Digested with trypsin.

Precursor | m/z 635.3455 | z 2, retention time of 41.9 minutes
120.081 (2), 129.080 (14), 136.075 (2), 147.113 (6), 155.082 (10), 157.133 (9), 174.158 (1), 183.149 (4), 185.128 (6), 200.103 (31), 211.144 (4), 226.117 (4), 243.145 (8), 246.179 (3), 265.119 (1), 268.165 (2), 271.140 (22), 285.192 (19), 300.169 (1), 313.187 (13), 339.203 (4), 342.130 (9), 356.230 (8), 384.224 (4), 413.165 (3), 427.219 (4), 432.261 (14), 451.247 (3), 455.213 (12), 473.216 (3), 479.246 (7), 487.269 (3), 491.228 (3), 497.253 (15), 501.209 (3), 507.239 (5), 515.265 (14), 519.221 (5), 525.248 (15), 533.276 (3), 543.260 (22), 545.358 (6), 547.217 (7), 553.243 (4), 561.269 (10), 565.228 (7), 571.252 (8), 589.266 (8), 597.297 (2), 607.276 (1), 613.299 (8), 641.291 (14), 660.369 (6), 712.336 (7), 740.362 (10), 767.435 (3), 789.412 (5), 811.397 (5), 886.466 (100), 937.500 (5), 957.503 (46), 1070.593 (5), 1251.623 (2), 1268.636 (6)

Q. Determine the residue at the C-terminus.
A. That is lysine (K).

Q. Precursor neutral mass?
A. Neutral mass = 2 × (m/z − 1.00728) = 1268.676 Da.

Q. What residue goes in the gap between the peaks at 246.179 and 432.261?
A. A gap of 186.082 fits tryptophan (W), residue mass 186.079.

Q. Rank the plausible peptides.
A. {"AGAIAPEDIWVK": "99%"}

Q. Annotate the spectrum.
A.
147.113	y1
200.103	b3
246.179	y2
285.192	a4
313.187	b4
342.130	internal PED
356.230	a5
384.224	b5
413.165	internal APED
432.261	y3
455.213	internal PEDI
641.291	internal PEDIW
660.369	y5
740.362	internal PEDIWV
789.412	y6
886.466	y7
957.503	y8
1070.593	y9